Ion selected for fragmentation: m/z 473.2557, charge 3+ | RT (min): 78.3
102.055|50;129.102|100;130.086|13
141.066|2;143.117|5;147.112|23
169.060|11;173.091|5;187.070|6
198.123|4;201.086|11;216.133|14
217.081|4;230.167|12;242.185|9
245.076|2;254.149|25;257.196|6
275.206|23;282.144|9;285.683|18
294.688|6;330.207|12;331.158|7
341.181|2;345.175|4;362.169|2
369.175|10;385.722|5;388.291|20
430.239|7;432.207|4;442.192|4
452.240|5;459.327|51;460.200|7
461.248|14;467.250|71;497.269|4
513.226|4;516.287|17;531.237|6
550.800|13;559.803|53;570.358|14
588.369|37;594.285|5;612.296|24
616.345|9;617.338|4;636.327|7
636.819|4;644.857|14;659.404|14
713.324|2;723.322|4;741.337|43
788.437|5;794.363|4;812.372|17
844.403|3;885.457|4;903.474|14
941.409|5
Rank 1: EGISKDEAEALKK - 99%
Chemical formula: C60H104N16O23 | Theoretical neutral mass: 1416.7460 Da | Error: -0.5 ppm | Explained intensity: 89% | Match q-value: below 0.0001 | Measured neutral mass: 1416.745 Da
Peaks accounted for: 102.055: a1; 129.102: y1-H2O; 130.086: y1-NH3; 147.112: y1; 169.060: b2-H2O; 173.091: internal EA-CO; 187.070: b2; 198.123: internal SK-H2O; 201.086: internal EA; 216.133: internal SK; 217.081: internal DE-CO; 230.167: y4^2; 242.185: internal LK; 245.076: internal DE; 257.196: y2-H2O; 275.206: y2; 282.144: b3-H2O; 285.683: y5-H2O^2; 294.688: y5^2; 330.207: y6^2; 331.158: internal SKD; 369.175: b4-H2O; 385.722: y7-H2O^2; 388.291: y3; 430.239: y12^3; 452.240: y8^2; 459.327: y4; 460.200: internal SKDE; 467.250: p-H2O^3; 497.269: b5-H2O; 516.287: y9^2; 550.800: y10-H2O^2; 559.803: y10^2; 570.358: y5-H2O; 588.369: y5; 612.296: b6-H2O; 616.345: y11^2; 636.327: b12^2; 644.857: y12^2; 659.404: y6; 741.337: b7-H2O; 812.372: b8-H2O; 885.457: y8-H2O; 903.474: y8; 941.409: b9-H2O

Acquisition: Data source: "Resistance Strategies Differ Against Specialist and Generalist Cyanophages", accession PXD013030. Proteins extracted in 2% SDC with sonication, reduced, alkylated and digested twice with trypsin, desalted on C18 tips; label-free reverse-phase nanoLC (180 min gradient) on a Q Exactive Plus, positive mode, top-10 HCD. The proteins were cleaved with trypsin. Fragmented using HCD.